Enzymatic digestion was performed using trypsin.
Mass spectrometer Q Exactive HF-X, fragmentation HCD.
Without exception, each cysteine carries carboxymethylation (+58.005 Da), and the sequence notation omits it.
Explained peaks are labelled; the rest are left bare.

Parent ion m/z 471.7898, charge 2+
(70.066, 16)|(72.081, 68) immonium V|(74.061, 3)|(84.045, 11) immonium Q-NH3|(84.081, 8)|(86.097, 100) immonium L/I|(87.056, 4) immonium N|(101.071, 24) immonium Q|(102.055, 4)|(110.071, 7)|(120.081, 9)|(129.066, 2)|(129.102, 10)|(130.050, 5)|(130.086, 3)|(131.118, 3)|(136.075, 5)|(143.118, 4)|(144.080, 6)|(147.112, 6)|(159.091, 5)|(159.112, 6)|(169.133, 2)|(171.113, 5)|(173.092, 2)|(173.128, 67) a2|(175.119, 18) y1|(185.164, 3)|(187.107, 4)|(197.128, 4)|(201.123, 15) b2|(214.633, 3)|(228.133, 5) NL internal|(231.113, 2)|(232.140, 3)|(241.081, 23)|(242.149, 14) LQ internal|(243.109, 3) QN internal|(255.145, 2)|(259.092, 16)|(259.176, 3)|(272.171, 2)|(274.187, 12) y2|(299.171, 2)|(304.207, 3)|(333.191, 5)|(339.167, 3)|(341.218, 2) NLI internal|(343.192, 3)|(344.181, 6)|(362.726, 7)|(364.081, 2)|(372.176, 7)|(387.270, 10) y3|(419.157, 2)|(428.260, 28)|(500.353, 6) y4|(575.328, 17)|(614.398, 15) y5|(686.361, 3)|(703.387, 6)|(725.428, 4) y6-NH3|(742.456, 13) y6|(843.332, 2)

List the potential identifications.
  SLQNLIVR, near certain, 99%

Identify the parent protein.
Rho guanine nucleotide exchange factor 2 (Arhgef2, Q60875, Mus musculus), residues 523 to 530; the same sequence is also encoded elsewhere (other genes: 1).